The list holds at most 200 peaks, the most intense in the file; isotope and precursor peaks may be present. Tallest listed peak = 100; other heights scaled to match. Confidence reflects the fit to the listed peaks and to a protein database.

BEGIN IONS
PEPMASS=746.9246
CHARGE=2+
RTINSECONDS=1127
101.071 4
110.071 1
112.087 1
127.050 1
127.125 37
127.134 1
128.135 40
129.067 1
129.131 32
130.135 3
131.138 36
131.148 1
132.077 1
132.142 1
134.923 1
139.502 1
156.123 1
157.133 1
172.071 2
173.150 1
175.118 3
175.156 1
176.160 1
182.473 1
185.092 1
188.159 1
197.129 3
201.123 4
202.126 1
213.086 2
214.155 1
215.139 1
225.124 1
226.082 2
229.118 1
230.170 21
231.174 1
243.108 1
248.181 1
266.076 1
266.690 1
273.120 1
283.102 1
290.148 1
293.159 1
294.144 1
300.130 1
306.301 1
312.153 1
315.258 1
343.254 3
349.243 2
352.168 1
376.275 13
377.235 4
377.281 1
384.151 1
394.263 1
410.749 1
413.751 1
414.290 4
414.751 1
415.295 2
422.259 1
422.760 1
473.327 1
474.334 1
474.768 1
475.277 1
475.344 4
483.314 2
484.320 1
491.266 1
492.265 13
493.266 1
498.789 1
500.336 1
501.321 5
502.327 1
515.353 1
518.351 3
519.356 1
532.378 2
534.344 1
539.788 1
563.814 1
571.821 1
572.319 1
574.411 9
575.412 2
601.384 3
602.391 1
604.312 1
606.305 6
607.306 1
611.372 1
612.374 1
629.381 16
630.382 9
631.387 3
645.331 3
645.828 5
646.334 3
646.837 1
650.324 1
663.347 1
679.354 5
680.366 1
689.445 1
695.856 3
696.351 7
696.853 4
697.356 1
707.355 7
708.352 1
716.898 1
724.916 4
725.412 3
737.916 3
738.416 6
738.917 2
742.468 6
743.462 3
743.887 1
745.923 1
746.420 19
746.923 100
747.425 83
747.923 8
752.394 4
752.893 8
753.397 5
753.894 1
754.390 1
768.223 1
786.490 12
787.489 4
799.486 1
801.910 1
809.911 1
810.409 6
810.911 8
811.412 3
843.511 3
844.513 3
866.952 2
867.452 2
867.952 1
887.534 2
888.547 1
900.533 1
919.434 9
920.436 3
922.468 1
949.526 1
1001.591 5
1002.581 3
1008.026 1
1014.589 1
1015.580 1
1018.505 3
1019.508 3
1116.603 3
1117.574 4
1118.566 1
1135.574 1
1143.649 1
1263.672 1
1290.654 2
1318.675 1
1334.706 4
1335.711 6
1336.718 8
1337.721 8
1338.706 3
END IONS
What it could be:
- (+229.16)-FDNTPDVVK(+229.16)	almost certain
Modified residues: a TMT 6/10/11-plex tag on the N-terminus and a TMT 6/10/11-plex tag on K9
Elemental formula: C62[13C]8H111N13[15N]2O20
Monoisotopic mass: 1491.8339 Da
Error: +0.5 ppm
Explained intensity: 63%
Bond coverage: 8 of 8
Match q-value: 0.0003
Interpreted peaks: 376.275 [y1] | 475.344 [y2] | 574.411 [y3] | 689.445 [y4] | 786.490 [y5] | 887.534 [y6] | 1001.591 [y7] | 1116.603 [y8] | 377.235 [b1] | 492.265 [b2] | 606.305 [b3] | 707.355 [b4] | 919.434 [b6] | 1018.505 [b7] | 1117.574 [b8] | 349.243 [a1] | 737.916 [parent-H2O 2+] | 738.416 [parent-NH3 2+] | 746.923 [parent 2+] | 312.153 [internal PDV] | 230.170 [cleaved tag] | 127.125 [reporter ion] | 127.134 [reporter ion] | 128.135 [reporter ion] | 129.131 [reporter ion] | 130.135 [reporter ion] | 131.138 [reporter ion] | 131.148 [reporter ion] | 132.142 [reporter ion M+1] | 231.174 [cleaved tag M+1] | 377.281 [y1 M+1] | 493.266 [b2 M+1] | 575.412 [y3 M+1] | 607.306 [b3 M+1] | 708.352 [b4 M+1] | 738.917 [parent-NH3 2+ M+1] | 747.425 [parent 2+ M+1] | 747.923 [parent 2+ M+2] | 787.489 [y5 M+1] | 920.436 [b6 M+1] | 1019.508 [b7 M+1]

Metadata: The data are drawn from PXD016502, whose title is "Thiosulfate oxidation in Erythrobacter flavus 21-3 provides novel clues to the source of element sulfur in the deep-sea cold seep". Organism of origin: Qipengyuania flava. Recorded for this sample: strain: 21-3; genome: CP032228; material: cells; genotype: wild type; medium: 2216E marine broth in artificial seawater. The sample was digested using trypsin. Mass spectrometer: Q Exactive Plus. Fragmentation method: HCD.